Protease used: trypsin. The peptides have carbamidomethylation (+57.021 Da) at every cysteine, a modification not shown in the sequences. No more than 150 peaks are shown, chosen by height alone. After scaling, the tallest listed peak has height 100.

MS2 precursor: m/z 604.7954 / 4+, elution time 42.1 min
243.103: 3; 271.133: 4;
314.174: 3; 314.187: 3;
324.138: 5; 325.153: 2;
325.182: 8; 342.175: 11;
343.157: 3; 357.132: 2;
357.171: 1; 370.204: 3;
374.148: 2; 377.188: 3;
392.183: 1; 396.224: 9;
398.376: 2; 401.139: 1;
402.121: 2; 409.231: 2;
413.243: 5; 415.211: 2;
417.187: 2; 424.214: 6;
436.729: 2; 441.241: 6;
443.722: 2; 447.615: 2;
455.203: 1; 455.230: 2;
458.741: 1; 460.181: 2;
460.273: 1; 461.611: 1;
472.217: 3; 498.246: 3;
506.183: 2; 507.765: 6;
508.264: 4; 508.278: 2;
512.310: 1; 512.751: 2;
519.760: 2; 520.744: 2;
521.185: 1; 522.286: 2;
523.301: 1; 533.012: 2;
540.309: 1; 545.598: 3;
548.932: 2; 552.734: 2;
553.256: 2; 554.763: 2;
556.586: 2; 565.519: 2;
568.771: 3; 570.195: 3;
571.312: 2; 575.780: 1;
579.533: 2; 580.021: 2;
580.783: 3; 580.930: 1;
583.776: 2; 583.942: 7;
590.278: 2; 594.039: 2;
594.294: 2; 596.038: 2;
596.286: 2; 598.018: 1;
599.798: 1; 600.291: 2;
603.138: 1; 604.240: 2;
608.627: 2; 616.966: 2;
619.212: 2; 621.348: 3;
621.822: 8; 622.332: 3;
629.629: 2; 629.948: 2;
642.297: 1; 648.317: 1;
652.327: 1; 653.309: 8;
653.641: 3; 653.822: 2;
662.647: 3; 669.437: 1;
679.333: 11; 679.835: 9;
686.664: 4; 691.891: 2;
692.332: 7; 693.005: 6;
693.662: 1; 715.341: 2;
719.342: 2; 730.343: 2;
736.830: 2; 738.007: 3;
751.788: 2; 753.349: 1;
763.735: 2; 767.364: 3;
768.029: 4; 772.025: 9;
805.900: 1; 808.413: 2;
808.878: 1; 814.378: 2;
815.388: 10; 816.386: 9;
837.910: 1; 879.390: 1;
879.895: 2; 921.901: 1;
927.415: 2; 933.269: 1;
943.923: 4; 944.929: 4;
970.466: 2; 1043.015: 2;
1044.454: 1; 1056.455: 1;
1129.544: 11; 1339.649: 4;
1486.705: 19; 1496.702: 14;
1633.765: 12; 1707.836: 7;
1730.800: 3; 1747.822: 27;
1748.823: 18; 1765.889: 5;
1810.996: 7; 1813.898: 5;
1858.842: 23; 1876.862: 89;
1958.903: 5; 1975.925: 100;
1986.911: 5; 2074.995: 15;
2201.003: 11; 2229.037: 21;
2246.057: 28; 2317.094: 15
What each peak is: 815.388: y6 | 443.722: y7++ +A | 507.765: y8++ +K | 1129.544: y9 +D | 377.188: y9+++ | 621.822: y10++ +I | 679.333: y11++ +D | 1486.705: y12 +E | 1633.765: y13 +F | 1747.822: y14 +N | 1876.862: y15 +E | 1975.925: y16 +V | 2074.995: y17 +V | 692.332: y17+++ | 730.343: y18+++ +N | 2246.057: y19 +G | 2317.094: y20 +A | 342.175: b4 | 441.241: b5 +V | 540.309: b6 +V | 1339.649: y11-H2O | 808.878: y13-NH3++ | 1730.800: y14-NH3 | 1858.842: y15-H2O | 1958.903: y16-NH3 | 2229.037: y19-NH3 | 325.153: b4-NH3 | 424.214: b5-NH3 | 652.327: b7-NH3 | 600.291: parent-H2O++++ | 343.157: int VEN | 370.204: int GNVV | 506.183: int NFED | 508.264: y8++ isotope | 679.835: y11++ isotope | 816.386: y6 isotope | 1748.823: y14 isotope
Shortlist:
1. VAGNVVENFEDIDKAPEERER (confident)
Precursor mass error: -5.8 ppm
Intensity explained: 62%
Bond coverage: 15 of 20
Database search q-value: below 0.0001
Neutral mass: 2415.152 Da